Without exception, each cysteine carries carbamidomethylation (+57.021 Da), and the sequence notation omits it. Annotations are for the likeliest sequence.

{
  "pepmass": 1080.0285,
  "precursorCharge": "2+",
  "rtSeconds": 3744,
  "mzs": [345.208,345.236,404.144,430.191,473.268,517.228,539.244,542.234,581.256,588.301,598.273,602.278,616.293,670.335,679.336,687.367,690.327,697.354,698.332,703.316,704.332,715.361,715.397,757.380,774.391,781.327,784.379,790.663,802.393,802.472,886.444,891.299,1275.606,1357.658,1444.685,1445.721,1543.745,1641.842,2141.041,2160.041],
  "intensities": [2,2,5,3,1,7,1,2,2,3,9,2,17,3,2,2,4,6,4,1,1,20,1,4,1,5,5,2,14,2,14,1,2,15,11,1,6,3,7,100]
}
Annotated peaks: 345.208 -> y3+ +PTK, 473.268 -> y4+ +Q, 690.327 -> y6+ +CG, 886.444 -> y8+ +PV, 1357.658 -> y12+, 679.336 -> y12++, 1444.685 -> y13+ +S, 1543.745 -> y14+ +V, 404.144 -> b4+, 517.228 -> b5+ +I, 616.293 -> b6+ +V, 715.361 -> b7+ +V, 802.393 -> b8+ +S, 670.335 -> y12-H2O++, 598.273 -> b6-H2O+, 697.354 -> b7-H2O+, 698.332 -> b7-NH3+, 784.379 -> b8-H2O+, 588.301 -> a6+, 687.367 -> a7+, 430.191 -> internal NSDI, 542.234 -> internal PVCGQ
Best hit: SNSDIVVSPTCIPVCGQPTK
Posterior probability: 90%
Other possibilities: none close
Modified residues: only the fixed ones
Chemical formula: C90H151N25O32S2
Calculated monoisotopic mass: 2158.0398 Da
Explained intensity: 52%
Bond coverage: 9 of 19
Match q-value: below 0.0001
From protein: Vitamin K-dependent protein C (c1r, A0A8C9YK73)
Neutral mass: 2158.042 Da

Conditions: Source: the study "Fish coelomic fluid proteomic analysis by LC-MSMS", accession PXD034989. The peptides come from proteins digested with trypsin. Instrument of acquisition: timsTOF Pro.